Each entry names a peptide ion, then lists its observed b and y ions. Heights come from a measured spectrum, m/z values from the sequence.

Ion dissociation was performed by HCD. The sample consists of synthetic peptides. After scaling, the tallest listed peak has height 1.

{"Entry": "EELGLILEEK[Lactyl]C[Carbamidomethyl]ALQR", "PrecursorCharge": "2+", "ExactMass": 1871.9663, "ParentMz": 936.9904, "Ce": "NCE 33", "productMz": [175.119, 259.092, 303.178, 372.177, 487.299, 542.282], "intensity": [1.00, 0.56, 0.28, 0.22, 0.19, 0.31], "annotation": ["y1", "b2", "y2", "b3", "y4", "b5"]}

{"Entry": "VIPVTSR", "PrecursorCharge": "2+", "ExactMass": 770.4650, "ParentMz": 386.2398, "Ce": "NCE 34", "productMz": [175.119, 213.160, 262.151, 280.164, 363.199, 462.267, 559.320, 672.404], "intensity": [0.32, 0.07, 0.05, 0.24, 0.65, 0.52, 1.00, 0.01], "annotation": ["y1", "b2", "y2", "y5²⁺", "y3", "y4", "y5", "y6"]}

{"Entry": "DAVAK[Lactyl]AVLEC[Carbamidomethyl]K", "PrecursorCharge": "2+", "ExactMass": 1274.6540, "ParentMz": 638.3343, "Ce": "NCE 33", "productMz": [147.113, 187.071, 286.140, 307.143, 357.177, 557.293, 628.330, 727.398], "intensity": [0.25, 1.00, 0.73, 0.02, 0.24, 0.10, 0.15, 0.04], "annotation": ["y1", "b2", "b3", "y2", "b4", "b5", "b6", "b7"]}